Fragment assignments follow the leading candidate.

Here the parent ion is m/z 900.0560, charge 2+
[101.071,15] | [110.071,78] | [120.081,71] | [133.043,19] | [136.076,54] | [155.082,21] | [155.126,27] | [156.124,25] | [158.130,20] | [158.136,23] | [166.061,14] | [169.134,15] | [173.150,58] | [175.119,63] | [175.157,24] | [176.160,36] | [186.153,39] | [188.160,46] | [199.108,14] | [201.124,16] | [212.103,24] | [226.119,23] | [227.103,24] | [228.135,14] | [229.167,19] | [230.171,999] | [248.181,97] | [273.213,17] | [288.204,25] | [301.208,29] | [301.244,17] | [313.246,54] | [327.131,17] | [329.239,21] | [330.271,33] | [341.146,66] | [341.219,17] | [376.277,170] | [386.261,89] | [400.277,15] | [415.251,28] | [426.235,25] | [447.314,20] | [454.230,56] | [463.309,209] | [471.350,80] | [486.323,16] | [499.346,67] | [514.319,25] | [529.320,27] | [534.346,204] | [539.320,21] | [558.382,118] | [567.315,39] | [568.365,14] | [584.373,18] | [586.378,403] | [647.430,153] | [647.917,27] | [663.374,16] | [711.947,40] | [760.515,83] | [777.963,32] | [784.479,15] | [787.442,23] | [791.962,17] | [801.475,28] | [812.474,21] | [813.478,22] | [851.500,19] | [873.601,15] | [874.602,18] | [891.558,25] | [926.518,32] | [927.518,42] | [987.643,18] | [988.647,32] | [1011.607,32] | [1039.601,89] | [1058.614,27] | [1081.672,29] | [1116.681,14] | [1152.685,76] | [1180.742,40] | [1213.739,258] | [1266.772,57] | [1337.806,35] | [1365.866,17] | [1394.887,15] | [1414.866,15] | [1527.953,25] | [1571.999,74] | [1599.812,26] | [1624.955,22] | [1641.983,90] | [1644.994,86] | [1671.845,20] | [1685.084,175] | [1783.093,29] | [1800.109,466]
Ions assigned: 201.12 a2, 230.17 intact tag, 341.15 internal PEN, 341.22 internal NLL, 376.28 y1, 454.23 internal PENL, 463.31 y2, 534.35 y3, 558.38 a3, 567.32 internal PENLL, 568.37 b3-H2O, 586.38 b3, 647.43 y4, 760.52 y5, 784.48 a5, 812.47 b5, 813.48 b5 isotope, 873.60 y6, 926.52 b6, 987.64 y7, 1011.61 a7, 1039.60 b7, 1116.68 y8, 1152.69 b8, 1213.74 y9
Peptide call: DLK[+229.1629]PENLLLASK[+229.1629] (99%)
Elemental formula: C76[13C]8H145N17[15N]2O23
Error: +0.3 ppm
Cleavages seen: 9 of 11
Observed mass: 1798.097 Da

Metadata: The sample derives from Homo sapiens. Experimental condition: strain: iPSC line with NKX2-1 GFP and SFTPC tdTomato reporters; material: iPSC-derived alveolar epithelial type 2 cells; genotype: doxycycline-inducible KRAS G12D in AAVS1; extract: whole proteome; tmt mix: doxycycline vs vehicle. The protease used was trypsin. Instrument: Q Exactive HF-X. Note that fragments of known charge are reported as if singly charged.